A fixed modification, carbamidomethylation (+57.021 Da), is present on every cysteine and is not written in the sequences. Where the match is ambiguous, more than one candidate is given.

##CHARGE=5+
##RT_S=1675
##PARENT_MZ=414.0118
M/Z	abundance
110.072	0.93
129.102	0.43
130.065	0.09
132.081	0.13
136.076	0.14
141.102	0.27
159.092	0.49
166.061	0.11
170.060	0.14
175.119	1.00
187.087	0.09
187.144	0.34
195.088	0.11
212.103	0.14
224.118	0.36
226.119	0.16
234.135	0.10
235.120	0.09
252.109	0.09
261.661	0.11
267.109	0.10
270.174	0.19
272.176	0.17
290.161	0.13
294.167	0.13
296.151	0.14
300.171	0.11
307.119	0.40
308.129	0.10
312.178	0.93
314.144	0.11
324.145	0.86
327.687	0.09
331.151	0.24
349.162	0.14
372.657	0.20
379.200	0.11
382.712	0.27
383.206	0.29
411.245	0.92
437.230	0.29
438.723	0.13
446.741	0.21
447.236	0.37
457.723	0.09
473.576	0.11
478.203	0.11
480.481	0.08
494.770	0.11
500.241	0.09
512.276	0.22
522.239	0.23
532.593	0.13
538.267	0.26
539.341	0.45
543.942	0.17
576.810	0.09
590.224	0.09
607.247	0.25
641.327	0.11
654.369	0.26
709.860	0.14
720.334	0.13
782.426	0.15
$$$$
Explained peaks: 110.07 (imm(H)) | 159.09 (imm(W)) | 175.12 (y1) | 212.10 (internal-PN) | 235.12 (internal-HP) | 252.11 (internal-NH) | 261.66 (y4-NH3++) | 267.11 (internal-HE) | 270.17 (y4++) | 272.18 (a2) | 294.17 (y2-H2O) | 296.15 (internal-WH-CO) | 300.17 (b2) | 312.18 (y2) | 324.15 (internal-WH) | 327.69 (y5++) | 349.16 (internal-HPN) | 382.71 (y6-H2O++) | 383.21 (y6-NH3++) | 411.25 (y3) | 437.23 (b3) | 446.74 (y7-H2O++) | 447.24 (y7-NH3++) | 473.58 (y11+++) | 478.20 (internal-PNHE) | 522.24 (b8++) | 539.34 (y4) | 543.94 (y13+++) | 576.81 (y9++) | 607.25 (internal-PNHEE) | 641.33 (y10++) | 654.37 (y5) | 709.86 (y11++) | 720.33 (internal-PNHEEL) | 782.43 (y6)
Peptide call: LWHPNHEELQQDKVHR [very strong]
Calculated mass: 2065.0242 Da; Mass error: -0.8 ppm; Matched intensity: 67%; Backbone bonds with an ion: 12 of 15; From protein: Transcriptional adapter 1 (TADA1, Q96BN2); Species: Homo sapiens; Measured neutral mass: 2065.023 Da; Residues the ladder does not order: L1-W2, P4-N5, L9-Q10

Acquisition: Organism(s): Homo sapiens. The digest was prepared with trypsin. The technique used to fragment the peptides was HCD.